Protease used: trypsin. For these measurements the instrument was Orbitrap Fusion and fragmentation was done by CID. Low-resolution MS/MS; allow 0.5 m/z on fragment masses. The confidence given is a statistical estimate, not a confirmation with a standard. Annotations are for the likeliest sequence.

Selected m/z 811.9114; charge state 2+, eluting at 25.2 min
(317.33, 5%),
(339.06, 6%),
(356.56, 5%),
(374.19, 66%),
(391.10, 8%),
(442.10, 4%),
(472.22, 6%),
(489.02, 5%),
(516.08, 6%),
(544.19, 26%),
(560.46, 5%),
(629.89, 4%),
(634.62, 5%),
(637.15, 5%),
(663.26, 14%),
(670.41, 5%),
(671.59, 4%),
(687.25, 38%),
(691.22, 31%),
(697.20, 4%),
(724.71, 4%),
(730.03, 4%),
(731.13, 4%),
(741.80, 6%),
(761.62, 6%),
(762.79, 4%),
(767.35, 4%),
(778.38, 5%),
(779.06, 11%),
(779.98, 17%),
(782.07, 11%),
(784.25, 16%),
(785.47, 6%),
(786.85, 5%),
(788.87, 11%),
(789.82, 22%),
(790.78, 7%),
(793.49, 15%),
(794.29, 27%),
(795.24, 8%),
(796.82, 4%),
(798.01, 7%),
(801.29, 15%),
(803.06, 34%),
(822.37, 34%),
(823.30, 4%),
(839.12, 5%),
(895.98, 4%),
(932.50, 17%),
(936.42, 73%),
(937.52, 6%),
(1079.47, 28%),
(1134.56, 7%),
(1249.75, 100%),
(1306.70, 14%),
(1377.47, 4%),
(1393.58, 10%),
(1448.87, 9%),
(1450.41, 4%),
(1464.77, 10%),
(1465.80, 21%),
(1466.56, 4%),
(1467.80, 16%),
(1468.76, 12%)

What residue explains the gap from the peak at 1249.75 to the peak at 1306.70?
Taking the difference yields 56.95, in agreement with glycine (G), residue mass 57.02.

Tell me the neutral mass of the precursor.
Computed: 1621.808 Da. Method: (m/z − 1.00728) × 2.

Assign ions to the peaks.
317.33 b1
374.19 y3 or b2
472.22 y4-NH3
489.02 y4
544.19 b3
663.26 a4
670.41 y6-NH3
687.25 y6
691.22 b4
784.25 y7-NH3
794.29 a5
801.29 y7
803.06 p-H2O^2
822.37 b5
823.30 b5 iso1
932.50 y8
936.42 b6
937.52 b6 iso1
1079.47 y9
1134.56 b8
1249.75 y10
1306.70 y11
1377.47 b10
1448.87 b11

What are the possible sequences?
  [TMT6plex]-SGK[Acetyl]FMNPTDQAR - high